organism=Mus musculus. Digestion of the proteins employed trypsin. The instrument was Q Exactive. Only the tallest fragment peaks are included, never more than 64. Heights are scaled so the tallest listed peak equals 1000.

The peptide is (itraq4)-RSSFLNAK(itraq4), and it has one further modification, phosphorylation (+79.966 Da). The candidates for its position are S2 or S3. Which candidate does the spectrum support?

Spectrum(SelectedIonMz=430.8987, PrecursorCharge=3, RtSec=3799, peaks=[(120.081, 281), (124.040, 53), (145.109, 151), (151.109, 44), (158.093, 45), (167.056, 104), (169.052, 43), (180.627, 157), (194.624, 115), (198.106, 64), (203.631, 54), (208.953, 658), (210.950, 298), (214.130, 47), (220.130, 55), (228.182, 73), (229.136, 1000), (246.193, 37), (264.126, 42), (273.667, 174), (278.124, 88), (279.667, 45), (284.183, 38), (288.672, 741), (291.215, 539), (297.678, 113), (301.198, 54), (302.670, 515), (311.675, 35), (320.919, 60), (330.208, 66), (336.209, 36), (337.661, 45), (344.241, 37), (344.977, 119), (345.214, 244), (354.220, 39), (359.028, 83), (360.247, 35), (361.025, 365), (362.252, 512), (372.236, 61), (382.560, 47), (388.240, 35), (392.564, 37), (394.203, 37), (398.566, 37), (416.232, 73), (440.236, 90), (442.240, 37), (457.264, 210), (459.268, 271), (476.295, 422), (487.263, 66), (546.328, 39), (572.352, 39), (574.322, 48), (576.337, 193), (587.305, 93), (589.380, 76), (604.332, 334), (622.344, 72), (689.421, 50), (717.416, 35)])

The modified site is S3, giving (itraq4)-RSS(ph)FLNAK(itraq4). Localization to S3 is in line with b2 2+ at 194.624 and b2 at 388.240; localization to S2 is not.

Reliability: 0.98
Fragment annotation: 291.215 y1, 362.252 y2, 476.295 y3, 589.380 y4, 151.109 b1 2+, 388.240 b2, 194.624 b2 2+, 278.124 b3 2+, 344.241 y2-H2O, 459.268 y3-NH3, 572.352 y4-NH3, 457.264 b3-H3PO4, 229.136 b3-H3PO4 2+, 604.332 b4-H3PO4, 302.670 b4-H3PO4 2+, 717.416 b5-H3PO4, 416.232 b6-H3PO4 2+, 360.247 a2, 120.081 imm F, 145.109 whole tag